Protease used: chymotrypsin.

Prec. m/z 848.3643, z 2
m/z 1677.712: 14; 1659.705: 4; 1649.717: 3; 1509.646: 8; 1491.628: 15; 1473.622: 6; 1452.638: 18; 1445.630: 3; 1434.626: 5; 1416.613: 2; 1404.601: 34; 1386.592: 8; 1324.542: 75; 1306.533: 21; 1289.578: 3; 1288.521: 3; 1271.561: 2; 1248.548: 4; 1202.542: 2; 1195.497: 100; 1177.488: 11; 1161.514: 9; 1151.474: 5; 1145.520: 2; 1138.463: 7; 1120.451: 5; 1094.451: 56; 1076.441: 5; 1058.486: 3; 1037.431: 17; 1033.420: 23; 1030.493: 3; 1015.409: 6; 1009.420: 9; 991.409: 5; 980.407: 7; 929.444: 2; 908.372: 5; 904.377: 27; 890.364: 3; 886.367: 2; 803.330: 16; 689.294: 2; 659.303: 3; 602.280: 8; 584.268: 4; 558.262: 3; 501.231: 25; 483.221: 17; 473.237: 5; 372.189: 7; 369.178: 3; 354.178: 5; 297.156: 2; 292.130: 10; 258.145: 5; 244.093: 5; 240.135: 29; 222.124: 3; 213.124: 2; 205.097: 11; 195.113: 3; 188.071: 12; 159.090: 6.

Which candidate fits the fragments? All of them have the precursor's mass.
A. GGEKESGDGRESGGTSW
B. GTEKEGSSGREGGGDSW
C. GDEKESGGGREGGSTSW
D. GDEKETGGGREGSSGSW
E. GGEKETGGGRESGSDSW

E. The number of matched b and y ions is 10 for A, 8 for B, 4 for C, 4 for D and 20 for E.

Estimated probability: 99%
Peak annotations: 1195.50: y_12 | 1324.54: y_13 | 1094.45: y_11 | 1404.60: b_15 | 240.14: internal EK-H2O | 501.23: b_5 | 1306.53: y_13-H2O | 1452.64: y_14 | 483.22: b_5-H2O | 1037.43: y_10 | 1491.63: b_16 | 1177.49: y_12-H2O | 205.10: y_1 | 292.13: y_2 | 1386.59: b_15-H2O | 602.28: b_6 | 372.19: b_4 | 980.41: y_9 | 1473.62: b_16-H2O | 159.09: imm. W | 244.09: b_3 | 473.24: a_5 | 258.15: internal EK | 354.18: b_4-H2O | 1434.63: y_14-H2O | 1076.44: y_11-H2O | 584.27: b_6-H2O | 1058.49: b_11 | 1289.58: b_14 | 1030.49: a_11 | 659.30: b_7 | 929.44: b_10 | 1202.54: b_13 | 1145.52: b_12 | 1271.56: b_14-H2O